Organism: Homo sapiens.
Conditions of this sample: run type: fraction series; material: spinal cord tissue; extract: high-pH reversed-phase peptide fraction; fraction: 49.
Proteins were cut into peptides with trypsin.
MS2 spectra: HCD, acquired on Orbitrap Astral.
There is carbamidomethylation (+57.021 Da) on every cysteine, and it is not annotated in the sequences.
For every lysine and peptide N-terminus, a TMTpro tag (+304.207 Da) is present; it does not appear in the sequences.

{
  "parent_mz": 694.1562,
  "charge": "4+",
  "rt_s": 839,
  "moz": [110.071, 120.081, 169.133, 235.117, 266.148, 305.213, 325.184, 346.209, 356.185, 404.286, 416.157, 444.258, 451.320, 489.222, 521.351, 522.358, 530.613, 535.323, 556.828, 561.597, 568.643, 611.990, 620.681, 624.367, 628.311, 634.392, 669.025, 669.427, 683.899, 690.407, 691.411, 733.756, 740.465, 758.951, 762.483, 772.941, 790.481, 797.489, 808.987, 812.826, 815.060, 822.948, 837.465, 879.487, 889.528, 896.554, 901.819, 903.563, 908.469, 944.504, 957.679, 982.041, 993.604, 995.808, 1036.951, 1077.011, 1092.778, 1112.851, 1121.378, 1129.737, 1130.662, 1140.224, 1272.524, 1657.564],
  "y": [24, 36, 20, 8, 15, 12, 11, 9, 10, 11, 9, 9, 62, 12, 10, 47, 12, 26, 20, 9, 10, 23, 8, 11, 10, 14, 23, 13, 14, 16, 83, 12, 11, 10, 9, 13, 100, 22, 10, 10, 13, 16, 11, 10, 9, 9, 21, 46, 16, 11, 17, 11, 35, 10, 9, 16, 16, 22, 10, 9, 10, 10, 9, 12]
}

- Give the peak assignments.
  451.320 y1 +K; 522.358 y2 +A; 669.427 y3 +F; 740.465 y4 +A; 797.489 y5 +G; 896.554 y6 +V; 993.604 y7 +P; 1130.662 y8 +H; 683.899 y10++ +HV; 822.948 y12++ +YD; 879.487 y13++ +L; 404.286 b1 +V; 535.323 b2 +M; 634.392 b3 +V; 691.411 b4 +G; 790.481 b5 +V; 903.563 b6 +I; 1129.737 b8 +IL; 772.941 b11++ +YDH; 762.483 a5; 235.117 int(HP); 416.157 int(YDH); 489.222 int(DHVH); 110.071 immonium H; 120.081 immonium F; 305.213 tag ion

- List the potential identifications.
  VMVGVIILYDHVHPVGAFAK (high)